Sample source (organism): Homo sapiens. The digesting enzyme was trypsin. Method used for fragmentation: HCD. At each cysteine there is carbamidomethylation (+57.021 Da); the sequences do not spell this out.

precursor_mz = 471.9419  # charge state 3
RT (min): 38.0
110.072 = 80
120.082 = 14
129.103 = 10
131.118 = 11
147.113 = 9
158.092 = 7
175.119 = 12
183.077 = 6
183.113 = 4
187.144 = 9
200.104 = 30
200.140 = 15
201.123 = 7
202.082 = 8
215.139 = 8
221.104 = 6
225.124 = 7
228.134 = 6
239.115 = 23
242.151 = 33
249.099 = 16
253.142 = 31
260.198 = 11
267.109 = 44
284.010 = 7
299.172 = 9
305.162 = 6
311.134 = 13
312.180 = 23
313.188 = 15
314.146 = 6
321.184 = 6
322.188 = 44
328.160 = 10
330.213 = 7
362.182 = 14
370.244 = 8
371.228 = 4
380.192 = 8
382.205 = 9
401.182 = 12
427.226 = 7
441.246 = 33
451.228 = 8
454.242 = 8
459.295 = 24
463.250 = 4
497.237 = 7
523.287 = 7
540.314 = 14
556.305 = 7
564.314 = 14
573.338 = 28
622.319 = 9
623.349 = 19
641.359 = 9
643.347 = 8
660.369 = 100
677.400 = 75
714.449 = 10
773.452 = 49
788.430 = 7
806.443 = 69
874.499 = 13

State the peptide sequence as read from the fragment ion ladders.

Precursor (3+) at m/z 471.9419: neutral mass 1412.804 Da.

y ions read from the C-terminal end; the starting point is water plus a proton (19.018):
y1 147.113: +128.095 = K
y2 260.198: +113.085 = L/I
y4 459.295: +199.097 = possibly A + Q
y5 573.338: +114.043 = N
y6 660.369: +87.031 = S
y7 773.452: +113.083 = L/I
y8 874.499: +101.047 = T
Subtract the last y ion from the whole peptide (MH+): 539.31 = a gap (residues unknown)

b ladder, starting at 1.007 for a proton, read from the N-terminus:
b2 242.151: +241.144 = possibly L/I + Q
b3 313.188: +71.037 = A
b4 441.246: +128.058 = Q
b5 540.314: +99.068 = V
b6 641.359: +101.045 = T

Reading, N- to C-terminus: (241.144 Da)AQVTLSN(199.097 Da)LK (unresolved stretches are given as masses). I and L are not distinguished.

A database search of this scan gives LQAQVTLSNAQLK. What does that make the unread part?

241.144 = LQ (calculated 241.143)
199.097 = AQ (calculated 199.096)
Calculated mass 1412.799 Da; observed 1412.804 Da.

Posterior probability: 99%
Identified fragments: 129.103 y1-18, 147.113 y1, 225.124 b2-17, 242.151 b2, 260.198 y2, 299.172 int AQV, 313.188 b3, 314.146 int NAQ, 328.160 int QAQ, 370.244 y3-18, 371.228 y3-17, 401.182 int SNAQ, 441.246 b4, 459.295 y4, 523.287 b5-17, 540.314 b5, 556.305 y5-17, 573.338 y5, 623.349 b6-18, 641.359 b6, 643.347 y6-17, 660.369 y6, 773.452 y7, 874.499 y8